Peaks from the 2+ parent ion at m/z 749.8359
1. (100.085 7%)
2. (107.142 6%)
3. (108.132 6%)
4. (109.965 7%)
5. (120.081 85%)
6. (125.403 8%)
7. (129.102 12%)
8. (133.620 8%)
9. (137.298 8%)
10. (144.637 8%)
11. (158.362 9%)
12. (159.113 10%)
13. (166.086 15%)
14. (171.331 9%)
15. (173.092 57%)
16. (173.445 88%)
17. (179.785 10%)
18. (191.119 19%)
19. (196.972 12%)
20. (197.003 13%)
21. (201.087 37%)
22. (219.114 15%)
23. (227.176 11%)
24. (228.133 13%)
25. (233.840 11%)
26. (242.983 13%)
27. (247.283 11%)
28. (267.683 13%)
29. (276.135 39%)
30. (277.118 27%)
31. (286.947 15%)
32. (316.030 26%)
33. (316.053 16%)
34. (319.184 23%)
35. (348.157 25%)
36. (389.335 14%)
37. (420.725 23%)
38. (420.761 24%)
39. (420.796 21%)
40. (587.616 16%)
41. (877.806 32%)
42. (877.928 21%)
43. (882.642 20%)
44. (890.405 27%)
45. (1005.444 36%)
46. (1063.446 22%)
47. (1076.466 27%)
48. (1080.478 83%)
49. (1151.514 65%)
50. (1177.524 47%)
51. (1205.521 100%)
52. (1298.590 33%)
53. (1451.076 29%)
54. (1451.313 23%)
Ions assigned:
1205.521 → b10
120.081 → Imm-F
1080.478 → y8
1151.514 → y9
173.092 → a2
1177.524 → a10
276.135 → y2-H2O
201.087 → b2
1298.590 → y10
1076.466 → b9
277.118 → y2-NH3
890.405 → b8
348.157 → b3
1063.446 → y8-NH3
191.119 → internal FA-CO
219.114 → internal FA
166.086 → y1
Proposed sequence: AEFAAERDWEQF (almost certain)
Explained intensity: 53% | Bond coverage: 7 of 11 | Source protein: dCTP pyrophosphatase 1 (DCTPP1, Q9H773) | Protein's organism: Homo sapiens | Neutral mass: 1497.657 Da

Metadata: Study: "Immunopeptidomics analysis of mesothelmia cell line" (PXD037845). Sample origin: Homo sapiens. Note that the peptides were measured with no protease digestion. Instrument used: Orbitrap Fusion.